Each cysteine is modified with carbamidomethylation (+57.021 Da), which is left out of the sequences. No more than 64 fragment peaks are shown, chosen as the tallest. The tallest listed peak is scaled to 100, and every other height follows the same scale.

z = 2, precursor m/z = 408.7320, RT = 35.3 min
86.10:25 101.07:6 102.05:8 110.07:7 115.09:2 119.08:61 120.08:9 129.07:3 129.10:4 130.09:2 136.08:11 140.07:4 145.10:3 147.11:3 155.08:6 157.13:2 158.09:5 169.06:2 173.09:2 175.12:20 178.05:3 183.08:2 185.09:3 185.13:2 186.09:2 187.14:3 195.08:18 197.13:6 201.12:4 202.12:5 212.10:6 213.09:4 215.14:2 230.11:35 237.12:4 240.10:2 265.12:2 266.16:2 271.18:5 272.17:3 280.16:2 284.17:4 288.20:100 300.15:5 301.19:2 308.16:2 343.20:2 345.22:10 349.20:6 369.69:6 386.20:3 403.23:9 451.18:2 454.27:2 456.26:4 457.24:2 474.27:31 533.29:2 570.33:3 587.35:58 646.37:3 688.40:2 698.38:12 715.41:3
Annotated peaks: y1 +R 175.12, y2 +L 288.20, y3 +D 403.23, y4 +A 474.27, y5 +L 587.35, y6 +Q 715.41, b2 +TQ 230.11, b3 +L 343.20, y1-NH3 158.09, y2-NH3 271.18, y3-NH3 386.20, y4-H2O 456.26, y4-NH3 457.24, y5-NH3 570.33, y6-NH3 698.38, y6-H2O^2 349.20, b2-H2O 212.10, b2-NH3 213.09, a2 202.12, int LA-CO 157.13, int LA 185.13, int LAD 300.15, Imm-L/I 86.10, Imm-Q 101.07
Candidate peptides:
* TQLADLR: 99%
Modified residues: none
Formula: C34H61N11O12
Calculated monoisotopic mass: 815.4501 Da
Error: -0.8 ppm
Intensity explained: 61%
Backbone bonds with an ion: 6 of 6
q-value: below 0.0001
Source protein: Pyridoxine/pyridoxamine 5'-phosphate oxidase (pdxH, Q1LK07)
Protein positions: 2-8
Neutral mass: 815.449 Da

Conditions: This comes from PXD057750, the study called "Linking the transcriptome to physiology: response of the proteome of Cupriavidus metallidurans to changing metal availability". In terms of species, the sample is from Cupriavidus metallidurans CH34. Sample conditions: medium: Tris-buffered mineral salt medium with sodium gluconate. Cleavage enzyme: trypsin. Setup: Orbitrap Exploris 480, HCD.